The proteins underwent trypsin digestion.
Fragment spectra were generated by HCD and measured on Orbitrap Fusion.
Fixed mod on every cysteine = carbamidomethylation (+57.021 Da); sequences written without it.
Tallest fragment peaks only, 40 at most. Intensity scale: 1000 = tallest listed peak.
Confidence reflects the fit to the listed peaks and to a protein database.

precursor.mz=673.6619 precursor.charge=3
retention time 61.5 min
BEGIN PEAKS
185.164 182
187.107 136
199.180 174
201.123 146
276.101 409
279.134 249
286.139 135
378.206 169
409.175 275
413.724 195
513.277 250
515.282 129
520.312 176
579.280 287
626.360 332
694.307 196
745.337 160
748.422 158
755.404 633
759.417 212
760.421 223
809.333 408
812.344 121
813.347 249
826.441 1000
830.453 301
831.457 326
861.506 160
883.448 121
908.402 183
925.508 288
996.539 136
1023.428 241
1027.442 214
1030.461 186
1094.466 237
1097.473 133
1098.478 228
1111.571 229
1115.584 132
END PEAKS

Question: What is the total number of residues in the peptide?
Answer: 18 residues.

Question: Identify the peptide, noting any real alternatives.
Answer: RNELIEAVADVDDGIM(ox)DK - 99%

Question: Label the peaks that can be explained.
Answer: y3+ 409.175, y5+ 579.280, y6+ 694.307, y7+ 809.333, y8+ 908.402, y9+ 1023.428, y10+ 1094.466, b4+ 513.277, b5+ 626.360, b6+ 755.404, b6++ 378.206, b7+ 826.441, b7++ 413.724, b8+ 925.508, b9+ 996.539, b10+ 1111.571, y5-CH4SO+ 515.282, y10-CH4SO+ 1030.461, y14-NH3++ 745.337, internal-VAD 286.139

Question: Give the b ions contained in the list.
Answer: b4, b5, b6, b7, b8, b9 and b10.

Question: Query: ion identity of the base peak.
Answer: The ion b7+ gives the peak at m/z 826.441; it corresponds to the first 7 residues (RNELIEA), charge 1+.

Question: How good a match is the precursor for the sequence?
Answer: The m/z should be 673.6615 in theory, so the error is +0.6 ppm.